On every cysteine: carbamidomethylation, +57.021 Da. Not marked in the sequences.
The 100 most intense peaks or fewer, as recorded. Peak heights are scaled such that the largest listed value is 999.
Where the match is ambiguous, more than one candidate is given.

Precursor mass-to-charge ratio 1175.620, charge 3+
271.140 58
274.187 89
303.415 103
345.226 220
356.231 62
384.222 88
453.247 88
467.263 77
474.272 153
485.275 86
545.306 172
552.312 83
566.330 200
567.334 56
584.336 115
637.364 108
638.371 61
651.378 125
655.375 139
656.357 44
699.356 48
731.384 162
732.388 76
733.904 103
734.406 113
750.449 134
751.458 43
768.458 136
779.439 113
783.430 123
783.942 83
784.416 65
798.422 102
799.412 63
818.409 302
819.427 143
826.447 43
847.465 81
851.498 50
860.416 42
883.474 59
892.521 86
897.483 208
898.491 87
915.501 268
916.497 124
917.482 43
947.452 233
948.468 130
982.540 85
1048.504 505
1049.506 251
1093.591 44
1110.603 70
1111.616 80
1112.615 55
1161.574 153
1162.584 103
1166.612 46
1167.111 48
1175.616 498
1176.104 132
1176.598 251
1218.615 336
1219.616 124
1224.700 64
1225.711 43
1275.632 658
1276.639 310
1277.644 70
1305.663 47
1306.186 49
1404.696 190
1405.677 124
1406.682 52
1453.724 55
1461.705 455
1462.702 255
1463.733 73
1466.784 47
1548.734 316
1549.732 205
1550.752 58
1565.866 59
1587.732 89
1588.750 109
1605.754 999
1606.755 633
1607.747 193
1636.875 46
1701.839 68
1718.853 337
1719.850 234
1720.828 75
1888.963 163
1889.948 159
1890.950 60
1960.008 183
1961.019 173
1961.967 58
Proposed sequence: AAAGLTVALM(+15.99)PVLNQVAGLLGSGEGGLTESWAEAVR (confidence 0.99)
Modifications: oxidation on M10
Calculated mass: 3523.8345 Da
Bonds covered: 28 of 35
Protein's organism: Homo sapiens
Precursor neutral mass: 3523.838 Da
Residues whose order the peaks leave open: A1-G4, P11-V12, N14-Q15, G18-L19, V35-R36
Peak assignments: 274.187 [y2 +VR] | 345.226 [y3 +A] | 474.272 [y4 +E] | 545.306 [y5 +A] | 731.384 [y6 +W] | 818.409 [y7 +S] | 947.452 [y8 +E] | 1048.504 [y9 +T] | 1161.574 [y10 +L] | 1218.615 [y11 +G] | 1275.632 [y12 +G] | 1404.696 [y13 +E] | 1461.705 [y14 +G] | 1548.734 [y15 +S] | 1605.754 [y16 +G] | 1718.853 [y17 +L] | 1888.963 [y19 +GL] | 1960.008 [y20 +A] | 1305.663 [y26++] | 271.140 [b4] | 384.222 [b5 +L] | 485.275 [b6 +T] | 584.336 [b7 +V] | 655.375 [b8 +A] | 768.458 [b9 +L] | 915.501 [b10 +M(+15.99)] | 1111.616 [b12 +PV] | 1224.700 [b13 +L] | 1466.784 [b15 +NQ] | 1565.866 [b16 +V] | 1587.732 [y16-H2O] | 1588.750 [y16-NH3] | 1701.839 [y17-NH3] | 467.263 [b6-H2O] | 566.330 [b7-H2O] | 637.364 [b8-H2O] | 750.449 [b9-H2O] | 851.498 [b10-CH4SO] | 897.483 [b10-H2O] | 1093.591 [b12-H2O] | 356.231 [a5] | 1175.616 [parent+++] | 552.312 [internal PVLNQ] | 651.378 [internal PVLNQV] | 567.334 [b7-H2O M+1] | 638.371 [b8-H2O M+1] | 732.388 [y6 M+1] | 751.458 [b9-H2O M+1] | 898.491 [b10-H2O M+1] | 916.497 [b10 M+1] | 1049.506 [y9 M+1] | 1112.615 [b12 M+1] | 1162.584 [y10 M+1] | 1219.616 [y11 M+1] | 1225.711 [b13 M+1] | 1276.639 [y12 M+1] | 1277.644 [y12 M+2] | 1462.702 [y14 M+1] | 1549.732 [y15 M+1] | 1606.755 [y16 M+1] | 1607.747 [y16 M+2] | 1719.850 [y17 M+1] | 1961.019 [y20 M+1]

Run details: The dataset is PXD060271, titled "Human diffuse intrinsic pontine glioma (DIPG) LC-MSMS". The sample was sourced from Homo sapiens. Whole cell lysates pulled down with anti-Flag affinity gel; eluates run on SDS-PAGE, Coomassie-stained, all bands excised and in-gel digested; LC-MS/MS on Q Exactive HF; proteins searched against human UniProt at 1% FDR. The digestion used trypsin. The spectra come from Q Exactive HF, and fragmentation was by HCD.